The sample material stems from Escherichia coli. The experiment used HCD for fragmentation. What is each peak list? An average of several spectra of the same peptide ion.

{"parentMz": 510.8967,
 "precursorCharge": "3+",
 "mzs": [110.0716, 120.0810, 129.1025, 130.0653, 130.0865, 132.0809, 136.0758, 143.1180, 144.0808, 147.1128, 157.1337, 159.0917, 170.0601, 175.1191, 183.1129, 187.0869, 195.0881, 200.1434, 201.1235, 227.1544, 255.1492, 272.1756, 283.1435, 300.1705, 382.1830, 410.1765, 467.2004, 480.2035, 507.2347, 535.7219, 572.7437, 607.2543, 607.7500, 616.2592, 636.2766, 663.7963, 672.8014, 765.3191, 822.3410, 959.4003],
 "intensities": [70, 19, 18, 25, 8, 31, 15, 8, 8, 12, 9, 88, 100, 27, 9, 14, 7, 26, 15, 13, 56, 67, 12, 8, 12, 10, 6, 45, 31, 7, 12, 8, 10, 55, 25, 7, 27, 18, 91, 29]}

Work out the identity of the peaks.
imm. H (110.0716), imm. W (159.0917), y_1 (175.1191), int(LS-H2O) (183.1129), int(HG) (195.0881), int(LS) (201.1235), a_2 (272.1756), b_2 (300.1705), int(SGQH) (410.1765), y_9^2+ (480.2035), y_5 (507.2347), y_10-NH3^2+ (535.7219), y_11^2+ (572.7437), y_12-H2O^2+ (607.2543), y_12-NH3^2+ (607.7500), y_12^2+ (616.2592), y_6 (636.2766), y_13-H2O^2+ (663.7963), y_13^2+ (672.8014), y_7 (765.3191), y_8 (822.3410), y_9 (959.4003)

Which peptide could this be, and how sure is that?
WLSGQHGEEGGSMR - 99%

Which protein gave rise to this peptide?
Uncharacterized protein YjeI (yjeI, P0AF70), residues 56 to 69.

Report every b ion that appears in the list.
b2.